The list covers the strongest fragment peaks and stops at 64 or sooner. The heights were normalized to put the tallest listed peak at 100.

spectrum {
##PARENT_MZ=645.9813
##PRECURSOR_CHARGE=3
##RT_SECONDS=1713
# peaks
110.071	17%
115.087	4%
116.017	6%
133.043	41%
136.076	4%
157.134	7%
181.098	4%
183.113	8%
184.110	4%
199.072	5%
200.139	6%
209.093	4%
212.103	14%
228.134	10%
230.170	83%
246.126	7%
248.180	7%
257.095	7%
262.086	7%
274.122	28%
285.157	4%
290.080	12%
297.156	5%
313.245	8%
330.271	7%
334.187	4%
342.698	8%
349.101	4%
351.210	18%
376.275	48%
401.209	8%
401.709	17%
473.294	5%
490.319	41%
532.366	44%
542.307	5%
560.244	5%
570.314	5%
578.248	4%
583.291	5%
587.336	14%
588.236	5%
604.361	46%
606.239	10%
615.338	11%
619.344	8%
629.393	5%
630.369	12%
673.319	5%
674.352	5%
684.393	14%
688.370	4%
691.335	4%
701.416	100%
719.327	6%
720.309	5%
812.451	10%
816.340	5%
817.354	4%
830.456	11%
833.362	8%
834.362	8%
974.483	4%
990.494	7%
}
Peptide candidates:
1. LC[Carbamidomethyl]MGSGLNLC[Carbamidomethyl]EPNNK[TMT6plex] - high, 99%
Molecular formula: C76[13C]4H135N22[15N]O26S3 | Calculated monoisotopic mass: 1934.9215 Da | Mass error: +0.3 ppm | Explained intensity: 70% | Organism: Homo sapiens | Order taken from the database: L1-C2, M3-G6
Fragment matches:
376.275  y(1)
490.319  y(2)
604.361  y(3)
701.416  y(4)
351.210  y(4)++
830.456  y(5)
990.494  y(6)
274.122  b(2)
606.239  b(6)
719.327  b(7)
833.362  b(8)
473.294  y(2)-NH3
587.336  y(3)-NH3
684.393  y(4)-NH3
342.698  y(4)-NH3++
812.451  y(5)-H2O
588.236  b(6)-H2O
816.340  b(8)-NH3
246.126  a(2)
184.110  int(PN-CO)
200.139  int(LN-CO)
212.103  int(PN)
228.134  int(LN)
262.086  int(C[Carbamidomethyl]E-CO)
285.157  int(GLN)
290.080  int(C[Carbamidomethyl]E)
349.101  int(C[Carbamidomethyl]MG)
133.043  immonium C(cam)
230.170  cleaved tag
834.362  b(8) isotope

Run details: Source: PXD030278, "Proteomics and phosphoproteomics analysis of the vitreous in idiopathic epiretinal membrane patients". Sample species: Homo sapiens. Recorded for this sample: material: vitreous humor. Digestion was done with trypsin. Instrument used: Orbitrap Exploris 480. Fragmentation used: HCD.